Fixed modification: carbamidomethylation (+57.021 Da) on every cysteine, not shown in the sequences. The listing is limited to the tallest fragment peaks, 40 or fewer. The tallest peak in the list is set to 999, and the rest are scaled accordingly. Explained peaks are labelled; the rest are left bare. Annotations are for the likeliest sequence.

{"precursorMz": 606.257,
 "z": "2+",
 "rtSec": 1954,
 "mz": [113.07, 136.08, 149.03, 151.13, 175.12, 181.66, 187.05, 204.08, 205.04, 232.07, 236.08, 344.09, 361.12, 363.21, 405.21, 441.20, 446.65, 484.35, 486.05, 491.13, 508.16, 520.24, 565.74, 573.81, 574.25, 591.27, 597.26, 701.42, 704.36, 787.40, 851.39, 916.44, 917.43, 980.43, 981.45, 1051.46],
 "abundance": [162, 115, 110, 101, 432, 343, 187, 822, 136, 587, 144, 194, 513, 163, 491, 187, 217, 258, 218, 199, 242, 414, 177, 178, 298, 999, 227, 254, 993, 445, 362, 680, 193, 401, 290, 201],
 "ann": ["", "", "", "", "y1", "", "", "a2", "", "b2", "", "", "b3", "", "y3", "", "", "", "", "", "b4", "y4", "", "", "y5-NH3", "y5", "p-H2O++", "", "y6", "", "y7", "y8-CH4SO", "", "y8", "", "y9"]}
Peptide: CAEM[+15.9949]IADTER
Conf.: almost certain, 99%
Other candidates: none close
Molecular formula: C46H78N14O20S2 | Intensity explained: 64% | Cleavages seen: 8 of 9 | Protein: Probable acyl-CoA dehydrogenase FadE6 (fadE6, P95228) | Neutral mass: 1210.499 Da

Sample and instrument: Taxon: Mycobacterium tuberculosis H37Rv. Protein cleavage by trypsin. Data were collected on Orbitrap Eclipse.